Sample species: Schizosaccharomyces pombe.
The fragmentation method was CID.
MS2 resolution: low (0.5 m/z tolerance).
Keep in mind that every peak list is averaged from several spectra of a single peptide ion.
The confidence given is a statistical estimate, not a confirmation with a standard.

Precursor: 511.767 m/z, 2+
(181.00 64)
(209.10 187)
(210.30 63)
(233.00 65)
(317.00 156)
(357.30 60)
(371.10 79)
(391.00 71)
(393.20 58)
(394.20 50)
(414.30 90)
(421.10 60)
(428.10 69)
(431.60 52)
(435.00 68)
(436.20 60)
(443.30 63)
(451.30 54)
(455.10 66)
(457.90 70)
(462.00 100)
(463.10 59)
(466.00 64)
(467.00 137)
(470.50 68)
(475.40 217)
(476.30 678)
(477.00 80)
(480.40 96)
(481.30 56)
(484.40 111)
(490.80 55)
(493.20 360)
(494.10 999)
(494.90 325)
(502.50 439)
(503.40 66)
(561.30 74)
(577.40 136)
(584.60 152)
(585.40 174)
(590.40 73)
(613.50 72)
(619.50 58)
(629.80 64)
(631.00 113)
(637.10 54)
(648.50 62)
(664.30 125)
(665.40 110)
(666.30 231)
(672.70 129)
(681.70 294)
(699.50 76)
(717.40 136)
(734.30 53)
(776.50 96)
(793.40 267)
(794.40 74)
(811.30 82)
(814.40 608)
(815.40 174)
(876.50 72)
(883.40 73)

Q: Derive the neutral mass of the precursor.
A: Evaluating 2 × (m/z − 1.00728) gives 1021.519 Da.

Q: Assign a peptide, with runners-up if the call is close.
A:
#1 AHDDLNPLK: 0.99

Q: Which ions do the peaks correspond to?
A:
- y3, 357.30
- y5, 584.60
- y6, 699.50
- y7, 814.40
- y8²⁺, 476.30
- b2, 209.10
- b6, 666.30
- b8, 876.50
- b4-H2O, 421.10
- a2, 181.00
- prec-H2O²⁺, 502.50
- y7 iso1, 815.40